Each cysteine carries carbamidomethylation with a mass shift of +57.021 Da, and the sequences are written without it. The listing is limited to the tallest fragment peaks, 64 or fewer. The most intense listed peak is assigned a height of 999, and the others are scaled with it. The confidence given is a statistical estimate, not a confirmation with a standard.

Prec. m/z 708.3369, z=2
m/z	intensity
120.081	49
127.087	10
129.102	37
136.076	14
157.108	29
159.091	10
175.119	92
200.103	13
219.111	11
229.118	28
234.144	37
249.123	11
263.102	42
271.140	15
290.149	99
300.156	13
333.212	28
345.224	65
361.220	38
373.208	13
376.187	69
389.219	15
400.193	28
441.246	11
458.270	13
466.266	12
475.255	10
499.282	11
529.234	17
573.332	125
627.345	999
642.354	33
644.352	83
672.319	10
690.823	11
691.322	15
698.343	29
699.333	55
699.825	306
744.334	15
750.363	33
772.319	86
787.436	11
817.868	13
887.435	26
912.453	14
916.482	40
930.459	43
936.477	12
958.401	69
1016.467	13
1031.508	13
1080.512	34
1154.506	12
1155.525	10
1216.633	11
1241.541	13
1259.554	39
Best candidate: RNEENEWPVSR, probability 99%
Modifications: none; Calculated mass: 1414.6589 Da; Precursor mass error: +0.2 ppm; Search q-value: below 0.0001; Measured neutral mass: 1414.659 Da; Residues whose order the peaks leave open: N2-E3, N5-E6
Peak assignments:
157.108  y1-H2O
159.091  imm W
175.119  y1
361.220  y3
400.193  b3
441.246  y4-NH3
458.270  y4
529.234  b4
644.352  y5
699.333  precursor-H2O 2+
699.825  precursor-NH3 2+
772.319  b6
887.435  y7
958.401  b7
1016.467  y8
1154.506  b9
1241.541  b10
1259.554  y10

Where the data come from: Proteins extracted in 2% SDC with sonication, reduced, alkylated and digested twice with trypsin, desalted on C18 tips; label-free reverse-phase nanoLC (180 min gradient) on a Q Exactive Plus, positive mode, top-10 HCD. Experimental condition: organism: Synechococcus; treatment: cyanophage infection. enzyme=trypsin. The technique used to fragment the peptides was HCD.